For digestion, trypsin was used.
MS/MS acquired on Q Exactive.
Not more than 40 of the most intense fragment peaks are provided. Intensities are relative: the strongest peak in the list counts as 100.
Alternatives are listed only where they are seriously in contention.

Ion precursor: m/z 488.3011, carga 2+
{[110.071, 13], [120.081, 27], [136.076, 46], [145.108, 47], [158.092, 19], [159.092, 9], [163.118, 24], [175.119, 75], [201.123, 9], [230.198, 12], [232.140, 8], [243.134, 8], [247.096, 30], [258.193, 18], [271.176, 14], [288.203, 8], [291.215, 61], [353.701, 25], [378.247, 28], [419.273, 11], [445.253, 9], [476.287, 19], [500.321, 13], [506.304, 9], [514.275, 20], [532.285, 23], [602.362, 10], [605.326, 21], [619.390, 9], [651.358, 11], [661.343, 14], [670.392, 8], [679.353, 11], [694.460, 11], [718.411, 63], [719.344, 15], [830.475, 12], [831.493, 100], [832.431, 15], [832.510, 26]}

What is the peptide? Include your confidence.
(itraq4)-LLESTLR, almost certain, 98%

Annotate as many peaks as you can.
tag ion 145.108 | y1-NH3 158.092 | y1 175.119 | a1 230.198 | b1 258.193 | y2-NH3 271.176 | y2 288.203 | y4 476.287 | b3 500.321 | y5 605.326 | b5-H2O 670.392 | y6 718.411

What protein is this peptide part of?
Huntingtin (Htt, P42859), residues 2743 to 2749.

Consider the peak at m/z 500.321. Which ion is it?
You are looking at b3 at m/z 500.321, which corresponds to the first 3 residues (LLE), charge 1+.

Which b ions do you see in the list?
b1 and b3.

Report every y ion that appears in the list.
y1, y2, y4, y5 and y6.